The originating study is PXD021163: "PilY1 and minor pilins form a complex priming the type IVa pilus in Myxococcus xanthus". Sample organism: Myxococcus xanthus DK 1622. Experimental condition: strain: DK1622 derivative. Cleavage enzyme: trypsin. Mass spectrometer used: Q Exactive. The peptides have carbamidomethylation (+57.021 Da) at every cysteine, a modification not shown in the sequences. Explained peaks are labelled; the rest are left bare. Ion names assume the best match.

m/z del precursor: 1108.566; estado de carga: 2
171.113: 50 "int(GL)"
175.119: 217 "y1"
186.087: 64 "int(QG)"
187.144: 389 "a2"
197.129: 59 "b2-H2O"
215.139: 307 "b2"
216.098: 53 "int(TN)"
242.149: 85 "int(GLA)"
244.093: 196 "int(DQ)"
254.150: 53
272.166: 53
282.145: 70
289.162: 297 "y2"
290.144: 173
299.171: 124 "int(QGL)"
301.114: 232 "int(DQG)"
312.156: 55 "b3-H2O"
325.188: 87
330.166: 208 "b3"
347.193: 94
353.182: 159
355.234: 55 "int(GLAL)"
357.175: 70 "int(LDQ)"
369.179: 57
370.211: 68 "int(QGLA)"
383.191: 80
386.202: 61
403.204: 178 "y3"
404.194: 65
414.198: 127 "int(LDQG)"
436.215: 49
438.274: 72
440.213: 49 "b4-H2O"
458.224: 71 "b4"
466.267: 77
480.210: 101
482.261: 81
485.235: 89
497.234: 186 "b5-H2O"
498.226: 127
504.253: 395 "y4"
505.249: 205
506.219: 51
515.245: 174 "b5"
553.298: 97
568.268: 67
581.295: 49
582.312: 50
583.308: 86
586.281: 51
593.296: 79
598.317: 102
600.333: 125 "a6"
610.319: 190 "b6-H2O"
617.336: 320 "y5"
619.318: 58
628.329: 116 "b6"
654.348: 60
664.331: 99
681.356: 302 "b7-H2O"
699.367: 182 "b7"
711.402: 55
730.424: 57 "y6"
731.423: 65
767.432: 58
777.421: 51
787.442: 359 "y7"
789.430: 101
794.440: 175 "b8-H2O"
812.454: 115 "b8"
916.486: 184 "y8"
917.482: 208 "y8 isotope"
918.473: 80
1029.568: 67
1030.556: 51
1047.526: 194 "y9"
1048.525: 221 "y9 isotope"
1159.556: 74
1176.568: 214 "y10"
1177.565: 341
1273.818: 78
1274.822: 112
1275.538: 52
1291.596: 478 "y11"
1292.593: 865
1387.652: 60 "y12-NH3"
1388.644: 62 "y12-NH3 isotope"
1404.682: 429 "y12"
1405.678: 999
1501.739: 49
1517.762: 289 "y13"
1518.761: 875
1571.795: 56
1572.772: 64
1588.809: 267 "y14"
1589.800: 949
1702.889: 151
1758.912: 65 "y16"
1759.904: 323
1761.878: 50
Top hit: TLDQGLALLDEMEGLLTNNR
Estimated probability: 0.99
Mods: none
Chemical formula: C93H158N26O34S
Monoisotopic mass: 2215.1154 Da
Matched intensity: 50%
Backbone bonds with an ion: 18 of 19
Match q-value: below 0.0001
Organism: Myxococcus xanthus
Precursor neutral mass: 2215.117 Da